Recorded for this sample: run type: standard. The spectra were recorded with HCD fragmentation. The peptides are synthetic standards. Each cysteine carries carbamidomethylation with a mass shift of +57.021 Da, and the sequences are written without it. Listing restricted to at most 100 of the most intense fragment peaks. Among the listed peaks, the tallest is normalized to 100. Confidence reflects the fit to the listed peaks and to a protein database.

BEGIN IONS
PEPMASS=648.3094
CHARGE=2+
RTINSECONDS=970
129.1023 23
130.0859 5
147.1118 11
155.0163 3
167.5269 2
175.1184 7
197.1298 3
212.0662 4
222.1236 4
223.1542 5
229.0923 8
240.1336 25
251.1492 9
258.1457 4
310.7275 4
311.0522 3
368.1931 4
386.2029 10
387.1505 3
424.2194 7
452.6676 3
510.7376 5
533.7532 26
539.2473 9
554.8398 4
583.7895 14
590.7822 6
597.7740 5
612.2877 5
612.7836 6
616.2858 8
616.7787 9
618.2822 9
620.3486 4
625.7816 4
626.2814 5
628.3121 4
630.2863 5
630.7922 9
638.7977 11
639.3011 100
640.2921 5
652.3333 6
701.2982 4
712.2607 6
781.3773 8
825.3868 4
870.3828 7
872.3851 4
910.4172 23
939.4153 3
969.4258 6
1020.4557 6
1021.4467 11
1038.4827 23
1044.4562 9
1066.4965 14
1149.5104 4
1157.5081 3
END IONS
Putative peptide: EKQEEIDNYK 99%
Modifications: none | Formula: C55H86N14O22 | Calculated monoisotopic mass: 1294.6041 Da | Error: +0.1 ppm | Intensity explained: 58% | Cleavages seen: 8 of 9 | Residues whose order the peaks leave open: N8-Y9
Assignments: {"y(1)+": 147.1118, "y(3)+": 424.2194, "y(4)+": 539.2473, "y(5)+": 652.3333, "y(6)+": 781.3773, "y(7)+": 910.4172, "y(8)+": 1038.4827, "y(9)++": 583.7895, "b(2)+": 258.1457, "b(3)+": 386.2029, "b(9)+": 1149.5104, "y(1)-H2O+": 129.1023, "y(1)-NH3+": 130.0859, "y(8)-H2O+": 1020.4557, "y(8)-NH3+": 1021.4467, "y(8)-H2O++": 510.7376, "b(2)-H2O+": 240.1336, "b(3)-H2O+": 368.1931, "b(5)-H2O+": 626.2814, "b(8)-NH3+": 969.4258, "precursor-H2O++": 639.3011, "internal QEE": 387.1505}